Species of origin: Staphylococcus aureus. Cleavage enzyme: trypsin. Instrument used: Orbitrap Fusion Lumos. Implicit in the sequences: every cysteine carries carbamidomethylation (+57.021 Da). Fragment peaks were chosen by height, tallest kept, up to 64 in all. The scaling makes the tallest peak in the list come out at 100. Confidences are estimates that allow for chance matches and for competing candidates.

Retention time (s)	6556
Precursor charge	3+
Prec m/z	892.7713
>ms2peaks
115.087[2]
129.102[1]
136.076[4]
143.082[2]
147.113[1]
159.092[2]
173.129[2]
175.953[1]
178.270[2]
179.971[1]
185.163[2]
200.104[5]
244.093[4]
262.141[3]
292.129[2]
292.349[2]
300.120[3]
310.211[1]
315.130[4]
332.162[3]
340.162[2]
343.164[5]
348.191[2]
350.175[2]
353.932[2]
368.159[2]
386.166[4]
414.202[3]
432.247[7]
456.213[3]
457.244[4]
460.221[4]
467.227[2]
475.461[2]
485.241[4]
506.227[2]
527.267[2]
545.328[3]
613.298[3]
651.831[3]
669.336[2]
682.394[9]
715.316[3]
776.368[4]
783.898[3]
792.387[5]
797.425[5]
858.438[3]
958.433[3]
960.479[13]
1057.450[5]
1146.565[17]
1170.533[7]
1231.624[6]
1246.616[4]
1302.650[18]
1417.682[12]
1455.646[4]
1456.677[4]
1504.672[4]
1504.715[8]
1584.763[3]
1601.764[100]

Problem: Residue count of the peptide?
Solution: It has 25 residues.

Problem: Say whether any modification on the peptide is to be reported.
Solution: Yes: deamidation on N14.

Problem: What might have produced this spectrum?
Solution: AAGADVQYVSIPSN(deam)GVWYDHIGIDK
Confidence in the match: 0.99

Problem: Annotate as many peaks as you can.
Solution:
1601.764,y14
1302.650,y11
1146.565,y9
960.479,y8
1417.682,y12
682.394,y6
1504.715,y13
432.247,y4
200.104,b3
797.425,y7
343.164,internal DVQ
792.387,y14-H2O(2+)
457.244,a6
244.093,internal GAD
136.076,imm(Y)
485.241,b6
776.368,b8
315.130,internal AGAD
386.166,b5
262.141,y2
332.162,internal YVS-H2O
651.831,y11(2+)
300.120,internal PSN(deam)
456.213,internal PSN(deam)GV
414.202,internal ADVQ
613.298,b7
545.328,y5
368.159,b5-H2O
506.227,internal DVQY
159.092,imm(W)
115.087,a2
292.129,internal QY
143.082,b2
467.227,b6-H2O
350.175,internal YVS
129.102,y1-H2O
147.113,y1

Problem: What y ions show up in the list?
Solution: y1, y2, y4, y5, y6, y7, y8, y9, y11, y12, y13 and y14.

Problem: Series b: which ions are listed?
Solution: b2, b3, b5, b6, b7 and b8.

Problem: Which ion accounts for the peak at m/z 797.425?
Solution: That peak, m/z 797.425, is y7: the last 7 residues (DHIGIDK), charge 1+.